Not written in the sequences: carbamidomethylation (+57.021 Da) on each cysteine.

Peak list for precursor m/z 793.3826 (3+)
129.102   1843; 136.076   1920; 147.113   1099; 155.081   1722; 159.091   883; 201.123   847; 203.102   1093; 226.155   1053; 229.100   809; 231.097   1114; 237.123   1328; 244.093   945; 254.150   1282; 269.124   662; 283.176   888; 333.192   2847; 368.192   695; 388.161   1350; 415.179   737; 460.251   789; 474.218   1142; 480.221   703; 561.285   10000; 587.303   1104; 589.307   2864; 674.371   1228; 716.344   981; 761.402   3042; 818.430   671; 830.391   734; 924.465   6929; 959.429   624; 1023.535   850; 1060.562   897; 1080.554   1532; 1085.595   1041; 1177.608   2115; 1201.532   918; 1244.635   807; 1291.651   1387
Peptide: TEKDIENEQGGPGVYSLPMWK, probability 99%
Modified residues: none
Chemical formula: C105H160N26O35S
Calculated mass: 2377.1260 Da
Precursor error: -0.0 ppm
Share of listed intensity explained: 85%
Backbone bonds with an ion: 16 of 20
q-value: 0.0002
Residues the ladder does not order: T1-E2, K3-D4, P18-M19
Labelled peaks:
- 129.102: y1-H2O
- 136.076: Imm-Y
- 147.113: y1
- 155.081: int. GP
- 159.091: Imm-W
- 201.123: int. SL
- 203.102: a2
- 229.100: b4-NH3++
- 231.097: b2
- 244.093: int. EN
- 254.150: int. PGV
- 269.124: int. GGPG
- 333.192: y2
- 415.179: int. PMW
- 474.218: b4
- 480.221: b8++
- 561.285: y4
- 587.303: b5
- 589.307: y10++
- 674.371: y5
- 716.344: b6
- 761.402: y6
- 830.391: b7
- 924.465: y7
- 959.429: b8
- 1023.535: y8
- 1080.554: y9
- 1177.608: y10
- 1201.532: b11
- 1291.651: y12

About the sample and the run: Taxonomy: Phaffia rhodozyma. Sample conditions: strain: CBS 6938; material: cells; time: 12 h culture; extract: K-ε-GG ubiquitin remnant peptide enrichment. The peptides come from proteins digested with trypsin. MS instrument: Q Exactive HF-X | fragmentation: HCD.